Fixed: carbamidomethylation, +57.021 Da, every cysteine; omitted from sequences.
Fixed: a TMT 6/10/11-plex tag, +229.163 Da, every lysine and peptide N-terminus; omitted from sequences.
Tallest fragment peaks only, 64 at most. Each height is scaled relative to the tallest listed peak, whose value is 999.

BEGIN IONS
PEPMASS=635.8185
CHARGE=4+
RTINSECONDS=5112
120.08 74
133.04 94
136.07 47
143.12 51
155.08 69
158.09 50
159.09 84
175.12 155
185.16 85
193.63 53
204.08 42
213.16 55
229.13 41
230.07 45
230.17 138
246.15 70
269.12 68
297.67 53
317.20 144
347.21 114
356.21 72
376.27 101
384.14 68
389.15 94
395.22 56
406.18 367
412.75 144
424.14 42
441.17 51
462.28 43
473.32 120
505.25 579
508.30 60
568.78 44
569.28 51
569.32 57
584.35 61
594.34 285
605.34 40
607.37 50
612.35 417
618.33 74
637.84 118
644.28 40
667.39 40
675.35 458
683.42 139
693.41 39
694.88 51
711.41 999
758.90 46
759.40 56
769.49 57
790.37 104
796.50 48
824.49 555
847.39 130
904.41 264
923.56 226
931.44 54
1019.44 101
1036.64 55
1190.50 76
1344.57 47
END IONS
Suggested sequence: SPPTVLVICGPGNN(deam)GGDGLVCAR, probability 95%
Modified residues: deamidation on N14; Theoretical neutral mass: 2539.2726 Da; Precursor error: -10.9 ppm; Matched intensity: 80%; Bond coverage: 19 of 22; Protein: NAD(P)H-hydrate epimerase (Naxe, Q8K4Z3); Location: 101-123; Taxon: Mus musculus; Residues the ladder does not order: P2-T4, G12-N13
Peaks accounted for: 175.12 (y1 +R) | 246.15 (y2 +A) | 406.18 (y3 +C) | 505.25 (y4 +V) | 618.33 (y5 +L) | 675.35 (y6 +G) | 790.37 (y7 +D) | 847.39 (y8 +G) | 904.41 (y9 +G) | 1019.44 (y10 +N(deam)) | 1190.50 (y12 +GN) | 644.28 (y13²⁺ +P) | 1344.57 (y14 +G) | 317.20 (b1 +S) | 612.35 (b4 +PPT) | 711.41 (b5 +V) | 824.49 (b6 +L) | 923.56 (b7 +V) | 1036.64 (b8 +I) | 158.09 (y1-NH3) | 229.13 (y2-NH3) | 389.15 (y3-NH3) | 594.34 (b4-H2O) | 693.41 (b5-H2O) | 584.35 (a4) | 683.42 (a5) | 796.50 (a6) | 155.08 (GP internal) | 185.16 (VL-CO internal) | 213.16 (VL internal) | 230.07 (NN(deam) internal) | 269.12 (PGN internal) | 384.14 (PGNN(deam) internal) | 395.22 (PPTV internal) | 441.17 (PGNN(deam)G internal) | 508.30 (PPTVL internal) | 607.37 (PPTVLV internal) | 133.04 (immonium C(cam)) | 230.17 (cleaved tag)

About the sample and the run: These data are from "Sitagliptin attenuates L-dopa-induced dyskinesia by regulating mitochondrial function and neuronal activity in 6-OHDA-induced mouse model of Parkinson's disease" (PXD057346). Organism(s): Mus musculus. Digestion of the proteins employed trypsin. Instrument = Orbitrap Exploris 240; fragmentation = HCD.